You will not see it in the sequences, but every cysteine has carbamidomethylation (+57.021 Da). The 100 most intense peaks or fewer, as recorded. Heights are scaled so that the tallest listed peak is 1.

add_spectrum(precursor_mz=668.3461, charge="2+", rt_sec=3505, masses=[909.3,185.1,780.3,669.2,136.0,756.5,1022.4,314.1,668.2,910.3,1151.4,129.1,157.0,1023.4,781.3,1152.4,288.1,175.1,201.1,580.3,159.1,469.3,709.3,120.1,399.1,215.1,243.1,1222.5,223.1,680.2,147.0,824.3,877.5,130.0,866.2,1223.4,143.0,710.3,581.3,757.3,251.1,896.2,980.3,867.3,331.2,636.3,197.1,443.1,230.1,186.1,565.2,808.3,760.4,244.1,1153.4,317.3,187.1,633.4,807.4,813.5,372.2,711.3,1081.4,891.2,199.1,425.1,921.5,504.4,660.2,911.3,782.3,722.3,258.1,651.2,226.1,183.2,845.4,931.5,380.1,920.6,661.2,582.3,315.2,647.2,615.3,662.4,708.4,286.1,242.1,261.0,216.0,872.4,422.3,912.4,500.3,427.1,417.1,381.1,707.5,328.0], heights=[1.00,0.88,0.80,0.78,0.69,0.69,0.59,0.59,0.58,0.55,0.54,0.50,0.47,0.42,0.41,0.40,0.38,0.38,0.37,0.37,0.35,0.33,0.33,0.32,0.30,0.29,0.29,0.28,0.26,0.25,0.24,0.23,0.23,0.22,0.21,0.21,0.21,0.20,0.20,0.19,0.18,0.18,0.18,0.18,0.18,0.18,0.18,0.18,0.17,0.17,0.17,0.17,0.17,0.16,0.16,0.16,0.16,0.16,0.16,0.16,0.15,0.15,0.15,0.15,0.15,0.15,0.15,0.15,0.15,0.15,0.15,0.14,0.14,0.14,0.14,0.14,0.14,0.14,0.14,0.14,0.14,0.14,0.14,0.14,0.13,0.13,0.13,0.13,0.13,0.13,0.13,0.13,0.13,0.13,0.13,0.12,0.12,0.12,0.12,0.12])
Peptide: IAELEAEYEIR
Confidence: high, 99%
Lower-ranked matches: none found
Modified residues: none
Elemental formula: C59H94N14O21
Monoisotopic mass: 1334.6718 Da
Precursor mass error: +4.4 ppm
Bond coverage: 10 of 10
Protein match: Uncharacterized protein (A0A913WWE5)
Taxon: Exaiptasia diaphana
Neutral mass: 1334.678 Da
Explained peaks:
136.0 imm. Y
157.0 a2 or y1-H2O
175.1 y1
185.1 b2
286.1 a3
288.1 y2
314.1 b3
417.1 y3
427.1 b4
580.3 y4
709.3 y5
710.3 y5 isotope
780.3 y6
781.3 y6 isotope
909.3 y7
910.3 y7 isotope
1022.4 y8
1023.4 y8 isotope
1151.4 y9
1152.4 y9 isotope
1222.5 y10
1223.4 y10 isotope

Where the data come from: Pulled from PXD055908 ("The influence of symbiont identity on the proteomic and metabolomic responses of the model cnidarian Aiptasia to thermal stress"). Sampled organism(s): Exaiptasia diaphana. Experimental condition: material: host tissue fraction (symbionts removed). Proteins were cut into peptides with trypsin. Peptides were fragmented with HCD and the spectra were recorded on Orbitrap Fusion Lumos. The fragment scans are low resolution (about ±0.5 m/z).